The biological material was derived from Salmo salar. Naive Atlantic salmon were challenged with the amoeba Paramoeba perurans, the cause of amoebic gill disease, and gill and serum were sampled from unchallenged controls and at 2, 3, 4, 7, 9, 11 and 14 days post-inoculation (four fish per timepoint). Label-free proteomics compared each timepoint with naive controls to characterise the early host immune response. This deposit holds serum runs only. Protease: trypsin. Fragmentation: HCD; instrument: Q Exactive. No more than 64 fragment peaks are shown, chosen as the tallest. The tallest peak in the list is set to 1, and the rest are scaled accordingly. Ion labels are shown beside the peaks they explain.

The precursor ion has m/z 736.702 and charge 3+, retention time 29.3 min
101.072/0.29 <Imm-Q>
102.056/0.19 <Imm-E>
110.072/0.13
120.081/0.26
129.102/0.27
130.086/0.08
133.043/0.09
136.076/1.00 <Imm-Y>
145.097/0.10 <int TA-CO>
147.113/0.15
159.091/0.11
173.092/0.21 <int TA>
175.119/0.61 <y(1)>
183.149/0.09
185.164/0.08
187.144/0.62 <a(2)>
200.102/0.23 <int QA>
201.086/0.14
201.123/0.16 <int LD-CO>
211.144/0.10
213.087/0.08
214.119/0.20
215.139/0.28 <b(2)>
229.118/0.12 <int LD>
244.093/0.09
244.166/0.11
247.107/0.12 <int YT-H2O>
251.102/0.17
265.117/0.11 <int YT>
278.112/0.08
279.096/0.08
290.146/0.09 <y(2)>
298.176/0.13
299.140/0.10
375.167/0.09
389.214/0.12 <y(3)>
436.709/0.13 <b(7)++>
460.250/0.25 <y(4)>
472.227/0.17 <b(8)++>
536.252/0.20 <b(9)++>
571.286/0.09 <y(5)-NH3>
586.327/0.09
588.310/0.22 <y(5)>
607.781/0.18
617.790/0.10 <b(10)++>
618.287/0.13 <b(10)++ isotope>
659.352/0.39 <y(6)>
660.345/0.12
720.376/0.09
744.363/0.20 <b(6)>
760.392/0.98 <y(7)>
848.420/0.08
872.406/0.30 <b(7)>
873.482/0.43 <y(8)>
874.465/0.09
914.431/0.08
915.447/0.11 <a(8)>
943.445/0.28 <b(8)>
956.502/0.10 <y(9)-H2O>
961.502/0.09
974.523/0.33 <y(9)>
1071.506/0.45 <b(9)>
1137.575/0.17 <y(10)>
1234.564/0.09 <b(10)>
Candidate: TLDREEQAQYTLTAQAVDR
Conf.: confident, 99%
Competing matches: nothing close
Mods: none | Formula: C92H150N28O35 | Theoretical neutral mass: 2207.0818 Da | Bond coverage: 14 of 18 | Neutral mass: 2207.084 Da | Order not shown by the fragments: T1-L2, D3-E6